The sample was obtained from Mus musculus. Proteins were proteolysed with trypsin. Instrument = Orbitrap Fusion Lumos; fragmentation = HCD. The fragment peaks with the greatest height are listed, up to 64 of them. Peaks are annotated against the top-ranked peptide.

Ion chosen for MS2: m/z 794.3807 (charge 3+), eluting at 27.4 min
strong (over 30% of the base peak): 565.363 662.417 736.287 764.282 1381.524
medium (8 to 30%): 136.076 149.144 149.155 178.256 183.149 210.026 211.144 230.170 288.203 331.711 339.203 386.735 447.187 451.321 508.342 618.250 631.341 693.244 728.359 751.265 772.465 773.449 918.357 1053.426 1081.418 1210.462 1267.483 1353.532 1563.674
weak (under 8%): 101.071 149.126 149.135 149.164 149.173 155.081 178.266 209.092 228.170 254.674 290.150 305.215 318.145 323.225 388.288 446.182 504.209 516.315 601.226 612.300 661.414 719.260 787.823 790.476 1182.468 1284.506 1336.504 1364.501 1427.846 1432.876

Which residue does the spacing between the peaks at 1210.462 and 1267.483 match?
Between the peaks lies a gap of 57.021, matching glycine (G), for which the residue mass is 57.021.

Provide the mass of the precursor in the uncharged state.
Applying (m/z − 1.00728) × 3 yields 2380.120 Da.

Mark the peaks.
101.071 = imm Q, 136.076 = imm Y, 155.081 = int. PG, 183.149 = int. PI-CO, 211.144 = int. PI, 254.674 = y2++, 305.215 = intact tag, 318.145 = int. PGY, 331.711 = y4++, 339.203 = int. PIQ, 446.182 = b3+, 447.187 = int. PGYE, 451.321 = y1+, 504.209 = int. PGYEG, 508.342 = y2+, 565.363 = y3+, 618.250 = int. PGYEGN, 662.417 = y4+, 693.244 = b5+, 736.287 = a6+, 764.282 = b6+, 773.449 = y5-NH3+, 787.823 = b14-NH3++, 790.476 = y5+, 918.357 = b8+, 1053.426 = a9+, 1081.418 = b9+, 1182.468 = a10+, 1210.462 = b10+, 1267.483 = b11+, 1353.532 = a12+, 1364.501 = b12-NH3+, 1381.524 = b12+

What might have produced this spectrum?
RC[+57.0215]ESC[+57.0215]APGYEGNPIQPGGK[+304.2071] 99%